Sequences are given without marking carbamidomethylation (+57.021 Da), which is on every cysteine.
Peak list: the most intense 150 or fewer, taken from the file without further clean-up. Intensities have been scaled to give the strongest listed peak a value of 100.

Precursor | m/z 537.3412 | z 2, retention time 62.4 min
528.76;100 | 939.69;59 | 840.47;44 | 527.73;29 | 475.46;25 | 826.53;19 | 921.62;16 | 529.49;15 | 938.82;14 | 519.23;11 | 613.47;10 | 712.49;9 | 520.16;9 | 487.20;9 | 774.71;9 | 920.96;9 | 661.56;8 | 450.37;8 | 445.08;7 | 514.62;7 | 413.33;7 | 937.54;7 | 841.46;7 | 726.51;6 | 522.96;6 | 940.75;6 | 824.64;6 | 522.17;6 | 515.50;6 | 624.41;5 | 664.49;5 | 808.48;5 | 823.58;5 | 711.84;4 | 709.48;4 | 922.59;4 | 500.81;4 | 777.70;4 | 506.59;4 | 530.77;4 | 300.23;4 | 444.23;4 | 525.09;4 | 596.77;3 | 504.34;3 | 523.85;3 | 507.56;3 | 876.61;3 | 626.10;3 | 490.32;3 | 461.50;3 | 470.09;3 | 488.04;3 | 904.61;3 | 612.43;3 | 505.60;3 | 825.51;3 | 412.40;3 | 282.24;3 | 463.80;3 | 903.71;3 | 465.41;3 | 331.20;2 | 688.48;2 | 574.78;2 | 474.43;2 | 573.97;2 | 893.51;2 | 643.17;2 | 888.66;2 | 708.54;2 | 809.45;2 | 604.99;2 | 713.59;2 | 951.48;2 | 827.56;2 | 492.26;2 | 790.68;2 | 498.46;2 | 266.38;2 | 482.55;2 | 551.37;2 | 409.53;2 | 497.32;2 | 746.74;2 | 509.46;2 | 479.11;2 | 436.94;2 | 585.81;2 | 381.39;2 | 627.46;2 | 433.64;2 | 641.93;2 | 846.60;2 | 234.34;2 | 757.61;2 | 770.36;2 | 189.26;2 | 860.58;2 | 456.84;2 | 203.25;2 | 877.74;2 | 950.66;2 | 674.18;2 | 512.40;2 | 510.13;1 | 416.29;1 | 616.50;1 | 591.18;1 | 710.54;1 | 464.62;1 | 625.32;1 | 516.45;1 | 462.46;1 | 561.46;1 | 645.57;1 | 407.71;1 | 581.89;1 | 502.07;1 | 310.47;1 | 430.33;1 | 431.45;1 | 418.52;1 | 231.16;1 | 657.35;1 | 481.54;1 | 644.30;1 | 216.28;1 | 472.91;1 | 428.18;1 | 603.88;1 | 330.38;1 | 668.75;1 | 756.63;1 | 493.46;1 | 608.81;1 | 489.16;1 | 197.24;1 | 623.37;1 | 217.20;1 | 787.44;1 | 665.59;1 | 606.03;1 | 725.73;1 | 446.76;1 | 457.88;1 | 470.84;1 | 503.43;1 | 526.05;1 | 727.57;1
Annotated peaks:
y(2) +FK(+6): 300.23
y(3) +L: 413.33
y(5) +AE: 613.47
y(6) +L: 726.51
y(7) +N: 840.47
y(8) +V: 939.69
b(6): 661.56
b(7) +L: 774.71
b(8) +F: 921.62
y(2)-18: 282.24
y(6)-18: 708.54
y(6)-17: 709.48
y(7)-17: 823.58
b(8)-18: 903.71
b(8)-17: 904.61
prec-18^2: 528.76
y(6)-17 13C: 710.54
y(6) 13C: 727.57
y(7) 13C: 841.46
y(8) 13C: 940.75
Best candidate: K(+6)VNLAELFK(+6)
Certainty: very high
Calculated monoisotopic mass: 1072.6683 Da
Explained intensity: 41%
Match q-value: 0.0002
Source protein: Peroxiredoxin-5, mitochondrial (Prdx5, P99029)

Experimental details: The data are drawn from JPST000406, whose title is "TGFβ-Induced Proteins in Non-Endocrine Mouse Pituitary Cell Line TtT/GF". The specimen is from Mus musculus. Proteins were subjected to digestion with trypsin. Acquisition instrument: LTQ Orbitrap. MS2 resolution: low (0.5 m/z tolerance).